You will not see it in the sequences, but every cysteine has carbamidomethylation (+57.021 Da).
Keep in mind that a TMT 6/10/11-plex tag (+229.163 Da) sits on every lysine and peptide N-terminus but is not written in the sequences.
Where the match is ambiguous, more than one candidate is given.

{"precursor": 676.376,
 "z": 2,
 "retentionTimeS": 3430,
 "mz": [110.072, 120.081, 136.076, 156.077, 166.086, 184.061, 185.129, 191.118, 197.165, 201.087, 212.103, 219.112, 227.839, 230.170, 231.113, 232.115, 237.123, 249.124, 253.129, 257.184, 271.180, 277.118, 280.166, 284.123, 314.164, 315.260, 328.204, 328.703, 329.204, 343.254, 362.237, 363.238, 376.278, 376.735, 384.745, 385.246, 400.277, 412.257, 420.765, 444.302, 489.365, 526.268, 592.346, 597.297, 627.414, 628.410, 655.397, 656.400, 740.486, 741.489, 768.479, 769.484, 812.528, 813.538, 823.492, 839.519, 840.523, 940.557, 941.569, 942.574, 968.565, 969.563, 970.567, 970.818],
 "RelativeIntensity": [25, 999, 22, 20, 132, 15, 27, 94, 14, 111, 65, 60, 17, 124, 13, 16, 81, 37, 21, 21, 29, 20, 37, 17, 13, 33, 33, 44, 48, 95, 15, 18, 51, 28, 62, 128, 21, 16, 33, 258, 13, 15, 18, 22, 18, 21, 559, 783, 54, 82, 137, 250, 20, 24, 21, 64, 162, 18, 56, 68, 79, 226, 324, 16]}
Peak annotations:
mz,ion
120.081,immonium F
166.086,y1
185.129,int LA
201.087,int AE
212.103,int PN
219.112,y2-H2O
230.170,tag ion
237.123,y2
249.124,int EF-CO
277.118,int EF
315.260,a1
343.254,b1
444.302,b2
655.397,b4
740.486,a5
768.479,b5
839.519,b6
968.565,b7
Peptide candidates:
1) ITPNLAEFAF, confident
Molecular formula: C62[13C]4H99N12[15N]O17
Calculated monoisotopic mass: 1350.7386 Da
From protein: Alpha-1-antitrypsin (SERPINA1, P01009)
Protein positions: 50-59

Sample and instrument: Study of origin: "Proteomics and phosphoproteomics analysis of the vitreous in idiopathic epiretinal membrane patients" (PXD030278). This one is from Homo sapiens. The protease used was trypsin. MS instrument: Orbitrap Exploris 480 | fragmentation: HCD.